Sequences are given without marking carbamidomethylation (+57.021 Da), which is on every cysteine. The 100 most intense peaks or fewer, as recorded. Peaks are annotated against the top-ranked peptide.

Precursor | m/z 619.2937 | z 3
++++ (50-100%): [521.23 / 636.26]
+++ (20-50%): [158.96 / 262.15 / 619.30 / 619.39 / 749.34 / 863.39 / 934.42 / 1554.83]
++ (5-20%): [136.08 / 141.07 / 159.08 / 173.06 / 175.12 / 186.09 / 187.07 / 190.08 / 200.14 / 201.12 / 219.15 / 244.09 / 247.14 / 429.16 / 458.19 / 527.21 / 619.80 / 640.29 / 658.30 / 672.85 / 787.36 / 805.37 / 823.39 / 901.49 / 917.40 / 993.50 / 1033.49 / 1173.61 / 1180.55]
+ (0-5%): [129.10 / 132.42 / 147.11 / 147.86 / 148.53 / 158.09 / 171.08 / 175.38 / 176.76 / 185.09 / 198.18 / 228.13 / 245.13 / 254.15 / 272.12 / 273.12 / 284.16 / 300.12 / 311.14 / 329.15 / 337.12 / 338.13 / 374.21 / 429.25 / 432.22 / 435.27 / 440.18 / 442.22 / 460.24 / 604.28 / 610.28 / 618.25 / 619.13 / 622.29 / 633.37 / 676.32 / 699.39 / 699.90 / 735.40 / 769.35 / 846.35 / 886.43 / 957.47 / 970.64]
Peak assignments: {"158.09": "y1-NH3", "159.08": "a2", "173.06": "internal DG", "175.12": "y1", "186.09": "internal AN", "187.07": "b2", "200.14": "internal NI-CO", "201.12": "internal SI", "219.15": "internal FV-CO", "228.13": "internal NI", "245.13": "y2-NH3", "247.14": "internal FV", "262.15": "y2", "432.22": "internal FVAN", "458.19": "b5-H2O", "521.23": "y5", "636.26": "y6", "658.30": "b7-H2O", "676.32": "b7", "749.34": "y7", "805.37": "b8-H2O", "823.39": "b8", "846.35": "y8-NH3", "863.39": "y8", "917.40": "y9-NH3", "934.42": "y9", "1033.49": "y10", "1180.55": "y11"}
Suggested sequence: ADSTTSIFVANIDGSDSR (0.99)
PTMs: none; Precursor error: -0.2 ppm; Intensity explained: 57%; Bond coverage: 10 of 17; Source protein: Uncharacterized protein (NVIE_020090, A0A060HM57); Taxon: Nitrososphaera viennensis; Measured neutral mass: 1854.859 Da; Order not shown by the fragments: A1-D2, S3-I7, G14-D16

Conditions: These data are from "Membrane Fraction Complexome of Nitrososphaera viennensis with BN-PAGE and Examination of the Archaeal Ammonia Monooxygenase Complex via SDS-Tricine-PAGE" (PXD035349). The sample originates from Nitrososphaera viennensis EN76. Conditions of this sample: strain: EN76; material: membrane fraction; medium: freshwater medium with ammonium chloride and pyruvate; setting: continuous bioreactor culture; extract: n-dodecyl-beta-D-maltoside solubilised membrane proteins, gel bands. The digestion used trypsin. Measurements were performed with Q Exactive HF as the instrument. Fragments with a clear isotope pattern were recalculated as singly charged ions.